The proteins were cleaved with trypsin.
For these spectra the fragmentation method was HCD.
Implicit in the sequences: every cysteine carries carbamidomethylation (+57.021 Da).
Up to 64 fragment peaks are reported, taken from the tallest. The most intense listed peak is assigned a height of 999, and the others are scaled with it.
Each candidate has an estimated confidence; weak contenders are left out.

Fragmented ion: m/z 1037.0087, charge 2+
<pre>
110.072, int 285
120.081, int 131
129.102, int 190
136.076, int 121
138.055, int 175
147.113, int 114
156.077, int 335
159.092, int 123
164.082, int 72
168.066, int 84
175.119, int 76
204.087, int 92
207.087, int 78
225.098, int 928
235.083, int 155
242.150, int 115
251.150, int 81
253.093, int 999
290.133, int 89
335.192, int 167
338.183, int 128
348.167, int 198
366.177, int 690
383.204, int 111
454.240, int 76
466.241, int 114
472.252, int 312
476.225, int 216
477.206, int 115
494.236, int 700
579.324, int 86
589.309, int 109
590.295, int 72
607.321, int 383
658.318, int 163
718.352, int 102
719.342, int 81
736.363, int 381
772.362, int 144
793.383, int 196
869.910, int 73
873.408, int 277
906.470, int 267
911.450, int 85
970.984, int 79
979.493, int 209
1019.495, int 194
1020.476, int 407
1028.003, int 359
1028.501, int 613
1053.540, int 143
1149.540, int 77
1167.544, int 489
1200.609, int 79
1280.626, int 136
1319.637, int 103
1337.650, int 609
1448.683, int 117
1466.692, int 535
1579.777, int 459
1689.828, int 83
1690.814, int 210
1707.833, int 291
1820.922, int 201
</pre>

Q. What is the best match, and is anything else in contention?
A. N(deam)HLQLEGLFFTNGEHTSK
Est. probability: 0.99
Close rivals: none found

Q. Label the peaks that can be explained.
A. imm. H at 110.072 | imm. F at 120.081 | y1-H2O at 129.102 | y1 at 147.113 | a2 at 225.098 | b2-H2O at 235.083 | internal-LQ at 242.150 | internal-HL at 251.150 | b2 at 253.093 | y3 at 335.192 | a3 at 338.183 | b3-H2O at 348.167 | b3 at 366.177 | y4-H2O at 454.240 | a4 at 466.241 | y4 at 472.252 | b4-H2O at 476.225 | b4-NH3 at 477.206 | b4 at 494.236 | a5 at 579.324 | b5-H2O at 589.309 | b5-NH3 at 590.295 | b5 at 607.321 | y6 at 658.318 | b6-H2O at 718.352 | b6-NH3 at 719.342 | b6 at 736.363 | y7 at 772.362 | b7 at 793.383 | b15++ at 869.910 | y8 at 873.408 | b8 at 906.470 | y17-NH3++ at 970.984 | y17++ at 979.493 | y9 at 1020.476 | parent-H2O++ at 1028.003 | parent-NH3++ at 1028.501 | b9 at 1053.540 | y10-H2O at 1149.540 | y10 at 1167.544 | b10 at 1200.609 | y11 at 1280.626 | y12-H2O at 1319.637 | y12 at 1337.650 | y13-H2O at 1448.683 | y13 at 1466.692 | y14 at 1579.777 | y15-H2O at 1689.828 | y15-NH3 at 1690.814 | y15 at 1707.833 | y16 at 1820.922

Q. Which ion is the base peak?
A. m/z 253.093 is due to b2, that is, the first 2 residues (NH), charge 1+.